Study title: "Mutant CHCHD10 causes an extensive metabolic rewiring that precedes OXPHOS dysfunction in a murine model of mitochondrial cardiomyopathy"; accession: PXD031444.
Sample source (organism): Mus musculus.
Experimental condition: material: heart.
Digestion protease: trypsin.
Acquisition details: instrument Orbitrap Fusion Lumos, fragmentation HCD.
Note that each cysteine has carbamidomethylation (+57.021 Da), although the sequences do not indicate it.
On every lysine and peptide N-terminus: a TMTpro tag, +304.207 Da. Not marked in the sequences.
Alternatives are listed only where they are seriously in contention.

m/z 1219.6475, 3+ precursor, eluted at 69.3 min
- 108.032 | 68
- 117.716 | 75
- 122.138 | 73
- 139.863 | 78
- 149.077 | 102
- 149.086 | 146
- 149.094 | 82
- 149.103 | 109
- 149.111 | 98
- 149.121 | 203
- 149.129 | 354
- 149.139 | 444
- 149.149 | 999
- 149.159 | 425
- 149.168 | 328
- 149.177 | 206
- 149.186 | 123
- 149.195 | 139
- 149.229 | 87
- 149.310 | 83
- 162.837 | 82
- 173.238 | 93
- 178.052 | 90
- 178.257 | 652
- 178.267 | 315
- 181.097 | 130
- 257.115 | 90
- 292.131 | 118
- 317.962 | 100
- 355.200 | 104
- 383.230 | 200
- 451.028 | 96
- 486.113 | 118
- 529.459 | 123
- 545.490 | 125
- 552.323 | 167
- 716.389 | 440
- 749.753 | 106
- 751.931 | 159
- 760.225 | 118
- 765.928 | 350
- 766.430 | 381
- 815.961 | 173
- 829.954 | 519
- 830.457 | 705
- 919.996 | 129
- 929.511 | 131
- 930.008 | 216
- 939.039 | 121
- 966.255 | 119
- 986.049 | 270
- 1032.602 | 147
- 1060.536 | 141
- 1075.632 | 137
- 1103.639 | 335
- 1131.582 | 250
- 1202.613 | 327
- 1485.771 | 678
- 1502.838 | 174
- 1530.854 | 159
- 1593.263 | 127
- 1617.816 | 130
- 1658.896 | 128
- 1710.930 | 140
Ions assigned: {"y10": 1060.536, "y11": 1131.582, "y12": 1202.613, "y15": 1485.771, "b6": 1032.602, "b7": 1103.639, "b7++": 552.323, "b11++": 716.389, "b12": 1530.854, "b12++": 765.928, "b13": 1658.896, "b13++": 829.954, "b15-H2O++": 919.996, "int PSVA": 355.200, "int PTLA": 383.230, "b12++ 13C": 766.430, "b13++ 13C": 830.457}
First choice: ERESILAPSSGVQPTLAMPSVAAGGQNVTVTER [probable, 90%]
Mods: only the fixed ones; Chemical formula: C149[13C]7H263N43[15N]2O53S; Calculated mass: 3655.9164 Da; Precursor mass error: +1.2 ppm; Backbone bonds with an ion: 9 of 32; Precursor neutral mass: 3655.921 Da; Stretches of unproven order: E1-L6, P8-G11, P14-M18, P19-V21, G24-R33